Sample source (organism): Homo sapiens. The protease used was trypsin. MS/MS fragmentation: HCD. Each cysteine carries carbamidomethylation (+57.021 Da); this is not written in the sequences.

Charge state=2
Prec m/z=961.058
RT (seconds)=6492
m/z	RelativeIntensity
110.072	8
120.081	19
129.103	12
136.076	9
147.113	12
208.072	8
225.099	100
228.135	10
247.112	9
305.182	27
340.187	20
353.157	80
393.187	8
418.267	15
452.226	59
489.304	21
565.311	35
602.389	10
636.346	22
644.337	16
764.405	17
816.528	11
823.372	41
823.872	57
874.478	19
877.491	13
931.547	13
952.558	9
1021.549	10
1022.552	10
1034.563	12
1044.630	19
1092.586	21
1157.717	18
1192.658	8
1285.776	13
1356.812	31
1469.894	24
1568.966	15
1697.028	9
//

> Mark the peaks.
{"Imm-H": 110.072, "y1-H2O": 129.103, "y1": 147.113, "b2": 225.099, "internal QV": 228.135, "y3": 305.182, "b3": 353.157, "y4": 418.267, "b4": 452.226, "y5": 489.304, "b5": 565.311, "y6": 602.389, "b6": 636.346, "b7": 764.405, "y8": 816.528, "b8": 877.491, "y9": 931.547, "y10": 1044.630, "y11": 1157.717, "y12": 1285.776, "y13": 1356.812, "y14": 1469.894, "y15": 1568.966, "y16": 1697.028}

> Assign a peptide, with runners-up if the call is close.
{"SHQVLAQLLDTLLAIGTK": "99%"}

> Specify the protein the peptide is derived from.
Integrator complex subunit 4 (INTS4, Q96HW7), residues 123 to 140.

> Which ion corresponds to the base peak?
For m/z 225.099, the assignment is b2: the first 2 residues (SH), charge 1+.